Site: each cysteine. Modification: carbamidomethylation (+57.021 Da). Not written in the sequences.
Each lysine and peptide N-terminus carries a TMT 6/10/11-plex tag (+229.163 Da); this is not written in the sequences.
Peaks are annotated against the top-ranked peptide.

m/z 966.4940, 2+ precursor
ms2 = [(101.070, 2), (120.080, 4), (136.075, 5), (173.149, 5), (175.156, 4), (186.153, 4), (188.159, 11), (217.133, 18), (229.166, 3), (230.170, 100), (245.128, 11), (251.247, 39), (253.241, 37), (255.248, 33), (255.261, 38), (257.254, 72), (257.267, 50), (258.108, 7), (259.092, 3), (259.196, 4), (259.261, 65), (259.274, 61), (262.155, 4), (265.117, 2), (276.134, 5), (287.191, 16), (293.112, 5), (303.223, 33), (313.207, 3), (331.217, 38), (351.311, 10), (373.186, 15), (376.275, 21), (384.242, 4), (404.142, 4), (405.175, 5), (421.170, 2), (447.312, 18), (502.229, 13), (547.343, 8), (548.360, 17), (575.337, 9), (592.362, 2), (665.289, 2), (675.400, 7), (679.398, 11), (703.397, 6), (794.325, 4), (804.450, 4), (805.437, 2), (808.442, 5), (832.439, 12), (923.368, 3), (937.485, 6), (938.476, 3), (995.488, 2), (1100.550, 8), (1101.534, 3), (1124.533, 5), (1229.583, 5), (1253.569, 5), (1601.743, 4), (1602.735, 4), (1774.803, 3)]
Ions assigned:
- 101.070: immonium Q
- 120.080: immonium F
- 136.075: immonium Y
- 230.170: whole tag
- 303.223: a1
- 331.217: b1
- 373.186: internal PFQ
- 376.275: y1
- 405.175: internal FQE
- 421.170: internal QEY
- 447.312: y2
- 502.229: internal PFQE
- 547.343: a3
- 548.360: y3
- 575.337: b3
- 665.289: internal PFQEY
- 675.400: a4
- 679.398: y4
- 703.397: b4
- 804.450: a5
- 808.442: y5
- 832.439: b5
- 937.485: y6
- 1100.550: y7
- 1229.583: y8
Potential peptides:
1) TPFQEYEEMTAK (confidence 99%)
Modified residues: only the fixed ones | Molecular formula: C81[13C]8H136N16[15N]2O27S | Precursor error: -0.9 ppm | Matched intensity: 39% | Bonds covered: 10 of 11 | Measured neutral mass: 1930.973 Da | Order not fixed by the main ion series: P2-F3

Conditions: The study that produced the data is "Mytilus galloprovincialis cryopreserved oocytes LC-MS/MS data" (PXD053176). Species sampled: Mytilus galloprovincialis. Sample details: material: oocytes; multiplexed conditions: seawater control, DMSO 1.5 M, ethylene glycol 1.5 M, each cryoprotectant with flash freezing or monitored slow freezing; fraction: 3. The proteins underwent trypsin digestion. Acquired on LTQ Orbitrap Elite.